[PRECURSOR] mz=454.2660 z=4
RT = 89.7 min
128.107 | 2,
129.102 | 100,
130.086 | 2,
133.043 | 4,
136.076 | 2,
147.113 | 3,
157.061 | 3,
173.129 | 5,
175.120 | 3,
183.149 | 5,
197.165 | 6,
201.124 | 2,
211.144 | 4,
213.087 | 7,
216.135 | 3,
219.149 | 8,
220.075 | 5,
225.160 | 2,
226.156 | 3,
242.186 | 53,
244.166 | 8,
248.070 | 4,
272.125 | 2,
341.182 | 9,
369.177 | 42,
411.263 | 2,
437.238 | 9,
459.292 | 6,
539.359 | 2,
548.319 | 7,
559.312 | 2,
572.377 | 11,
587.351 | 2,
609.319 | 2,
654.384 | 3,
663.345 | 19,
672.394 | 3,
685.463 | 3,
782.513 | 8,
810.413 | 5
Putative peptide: IKELTSIC(+57.02)SPIISKPK (firm, 99%)
Mods: carbamidomethylation on C8; Formula: C81H144N20O24S; Calculated mass: 1813.0383 Da; Organism: Mus musculus; Observed mass: 1813.035 Da; Stretches of unproven order: I1-K2, E3-S6, I7-S9, S13-K14
Identified fragments: y1 +K = 147.113; y2 +P = 244.166; y4 +SK = 459.292; y5 +I = 572.377; y6 +I = 685.463; y7 +P = 782.513; b2 +IK = 242.186; b6 = 672.394; y1-H2O = 129.102; y1-NH3 = 130.086; y2-H2O = 226.156; b2-NH3 = 225.160; b6-H2O = 654.384; internal SPII = 411.263; internal PIISK = 539.359; imm C(cam) = 133.043

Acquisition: The sample under study is from Mus musculus. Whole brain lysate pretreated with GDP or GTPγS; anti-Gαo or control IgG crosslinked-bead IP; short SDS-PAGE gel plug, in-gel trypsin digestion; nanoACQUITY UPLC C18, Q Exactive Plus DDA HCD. Recorded for this sample: material: whole brain lysate immunoprecipitate; treatment: anti-Gαo IP, GTPγS; dose: 100 µM nucleotide; extract: gel plug in-gel tryptic digest. Proteins were cut into peptides with trypsin. Instrument | Q Exactive Plus.